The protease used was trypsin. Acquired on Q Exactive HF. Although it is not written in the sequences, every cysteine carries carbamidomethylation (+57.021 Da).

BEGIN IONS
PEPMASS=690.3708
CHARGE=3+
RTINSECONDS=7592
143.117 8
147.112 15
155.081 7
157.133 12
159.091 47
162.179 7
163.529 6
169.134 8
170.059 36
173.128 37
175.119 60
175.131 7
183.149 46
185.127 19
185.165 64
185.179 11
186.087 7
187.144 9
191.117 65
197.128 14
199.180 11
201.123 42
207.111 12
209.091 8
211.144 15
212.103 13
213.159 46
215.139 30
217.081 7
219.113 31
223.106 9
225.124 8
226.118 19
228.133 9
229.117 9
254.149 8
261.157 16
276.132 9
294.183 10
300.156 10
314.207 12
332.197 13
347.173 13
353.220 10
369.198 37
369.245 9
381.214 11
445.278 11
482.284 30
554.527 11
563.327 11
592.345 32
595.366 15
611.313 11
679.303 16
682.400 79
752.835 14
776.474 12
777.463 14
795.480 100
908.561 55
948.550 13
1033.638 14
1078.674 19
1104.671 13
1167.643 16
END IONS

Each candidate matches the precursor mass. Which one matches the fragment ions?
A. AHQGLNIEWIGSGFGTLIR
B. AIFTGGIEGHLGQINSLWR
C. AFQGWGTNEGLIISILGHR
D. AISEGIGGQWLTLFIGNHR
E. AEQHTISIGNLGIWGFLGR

C, sequence AFQGWGTNEGLIISILGHR.

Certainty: 99%
Interpreted peaks: imm W = 159.091, int(IS-CO) = 173.128, y1 = 175.119, int(QG) = 186.087, a2 = 191.117, int(IS) = 201.123, b2 = 219.113, int(FQ) = 276.132, int(EGL) = 300.156, int(IIS) = 314.207, b3 = 347.173, y3 = 369.198, y4 = 482.284, y5 = 595.366, y6 = 682.400, y7-H2O = 777.463, y7 = 795.480, y8 = 908.561, y10 = 1078.674